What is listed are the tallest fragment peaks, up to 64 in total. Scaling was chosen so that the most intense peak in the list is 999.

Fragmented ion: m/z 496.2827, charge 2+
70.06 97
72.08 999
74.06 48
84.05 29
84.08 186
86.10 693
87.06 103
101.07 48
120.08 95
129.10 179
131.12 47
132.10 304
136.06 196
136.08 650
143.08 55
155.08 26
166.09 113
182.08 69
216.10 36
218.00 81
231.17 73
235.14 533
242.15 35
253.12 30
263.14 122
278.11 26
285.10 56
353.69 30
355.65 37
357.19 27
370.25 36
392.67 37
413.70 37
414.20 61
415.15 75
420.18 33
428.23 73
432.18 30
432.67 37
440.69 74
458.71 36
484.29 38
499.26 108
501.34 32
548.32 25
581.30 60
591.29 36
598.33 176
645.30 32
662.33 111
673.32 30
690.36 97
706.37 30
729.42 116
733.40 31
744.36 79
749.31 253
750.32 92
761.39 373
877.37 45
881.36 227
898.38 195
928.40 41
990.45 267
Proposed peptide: VYNNKAAVL
Certainty: almost certain, 98%
Runners-up: none in contention
Molecular formula: C45H74N12O13
Calculated mass: 990.5498 Da
Precursor error: +1.0 ppm
Intensity explained: 57%
Backbone bonds with an ion: 5 of 8
Residues whose order the peaks leave open: V1-Y2, K5-A6
Assignments: 72.08 is Imm-V, 84.08 is Imm-K-NH3, 86.10 is Imm-L/I, 87.06 is Imm-N, 132.10 is y1+, 136.08 is Imm-Y, 143.08 is internal-AA, 231.17 is y2+, 235.14 is a2+, 242.15 is internal-AAV, 263.14 is b2+, 278.11 is internal-YN, 357.19 is internal-NNK, 370.25 is internal-KAAV, 501.34 is y5+, 673.32 is b6-NH3+, 690.36 is b6+, 729.42 is y7+, 733.40 is a7+, 744.36 is b7-NH3+, 761.39 is b7+

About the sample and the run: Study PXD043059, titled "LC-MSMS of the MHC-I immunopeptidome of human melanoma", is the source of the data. Species of origin: Homo sapiens. Sample conditions: extract: MHC class I immunoprecipitated peptides. Note that the peptides were measured with no protease digestion. The spectra were recorded on orbitrap.